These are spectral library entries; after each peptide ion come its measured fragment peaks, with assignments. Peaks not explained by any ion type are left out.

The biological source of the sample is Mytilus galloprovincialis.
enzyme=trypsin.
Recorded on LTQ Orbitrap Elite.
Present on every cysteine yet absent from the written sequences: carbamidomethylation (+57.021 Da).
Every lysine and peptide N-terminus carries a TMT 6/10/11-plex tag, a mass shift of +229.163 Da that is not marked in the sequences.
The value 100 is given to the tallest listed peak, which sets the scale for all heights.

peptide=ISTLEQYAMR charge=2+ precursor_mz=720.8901
(101.071 5) [Imm-Q]  (102.055 6) [Imm-E]  (136.076 26) [Imm-Y]
(175.119 33) [y1+]  (230.170 100) [cleaved tag]  (289.133 12) [y2-NH3+]
(315.259 21) [a1+]  (343.255 17) [b1+]  (360.172 9) [y3-NH3+]
(430.287 7) [b2+]  (431.217 6) [internal STLE]  (531.335 24) [b3+]
(644.419 19) [b4+]  (668.319 14) [y5+]  (773.461 29) [b5+]
(901.519 20) [b6+]  (1098.522 17) [y9+]
Confidence: 99%

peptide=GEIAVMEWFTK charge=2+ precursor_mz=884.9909
(159.092 17) [Imm-W]  (230.171 75) [cleaved tag]  (259.198 12) [a1+]
(287.193 13) [b1+]  (376.276 21) [y1+]  (388.239 33) [a2+]
(416.236 88) [b2+]  (477.325 22) [y2+]  (501.323 31) [a3+]
(529.319 40) [b3+]  (572.362 22) [a4+]  (600.357 100) [b4+]
(624.394 21) [y3+]  (671.431 14) [a5+]  (699.426 65) [b5+]
(810.471 10) [y4+]  (830.467 36) [b6+]  (931.509 12) [a7+]
(959.509 37) [b7+]  (1070.553 8) [y6+]
Confidence: 99%

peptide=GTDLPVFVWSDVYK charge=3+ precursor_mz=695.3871
(120.081 54) [Imm-F]  (159.092 74) [Imm-W]  (230.170 17) [cleaved tag]
(376.276 30) [y1+]  (503.267 93) [b3+]  (539.340 53) [y2+]
(616.351 100) [b4+]  (638.406 18) [y3+]  (713.404 30) [b5+]
(753.440 12) [y4+]  (784.475 24) [a6+]  (812.473 78) [b6+]
(840.466 51) [y5+]  (931.541 18) [a7+]  (959.538 42) [b7+]
Confidence: 99%